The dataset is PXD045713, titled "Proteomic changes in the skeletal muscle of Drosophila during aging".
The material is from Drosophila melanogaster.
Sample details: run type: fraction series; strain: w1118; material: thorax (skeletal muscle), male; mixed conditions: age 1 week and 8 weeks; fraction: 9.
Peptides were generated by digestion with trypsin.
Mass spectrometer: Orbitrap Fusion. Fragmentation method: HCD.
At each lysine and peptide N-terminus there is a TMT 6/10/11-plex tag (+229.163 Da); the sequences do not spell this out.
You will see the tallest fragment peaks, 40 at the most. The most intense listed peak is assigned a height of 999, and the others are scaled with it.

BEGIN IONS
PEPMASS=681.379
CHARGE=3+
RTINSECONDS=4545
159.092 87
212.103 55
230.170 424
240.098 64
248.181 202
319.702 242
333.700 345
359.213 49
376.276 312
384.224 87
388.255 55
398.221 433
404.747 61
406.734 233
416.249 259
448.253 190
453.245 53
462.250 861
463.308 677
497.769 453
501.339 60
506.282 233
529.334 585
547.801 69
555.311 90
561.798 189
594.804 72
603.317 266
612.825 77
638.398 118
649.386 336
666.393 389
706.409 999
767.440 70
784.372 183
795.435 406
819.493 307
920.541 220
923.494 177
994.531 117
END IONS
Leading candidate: WLHEQAQTLGWSK, 99%
Modifications: only the fixed ones
Formula: C89[13C]8H146N22[15N]2O24
Theoretical neutral mass: 2041.1151 Da
Intensity explained: 81%
Backbone bonds with an ion: 12 of 12
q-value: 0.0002
Taxon: Drosophila melanogaster
Stretches of unproven order: none
Annotated peaks:
y(4) 706.41
b(5)^2 462.25
y(2) 463.31
b(2) 529.33
b(6)^2 497.77
b(4)^2 398.22
cleaved tag 230.17
b(4) 795.44
b(3) 666.39
b(3)^2 333.70
y(3) 649.39
y(1) 376.28
y(5) 819.49
b(8)-18^2 603.32
b(1) 416.25
y(6) 920.54
b(7)^2 561.80
b(5) 923.49
a(3) 638.40
b(6) 994.53
immonium W 159.09
a(4) 767.44
a(2) 501.34
a(1) 388.26
b(5)-18^2 453.25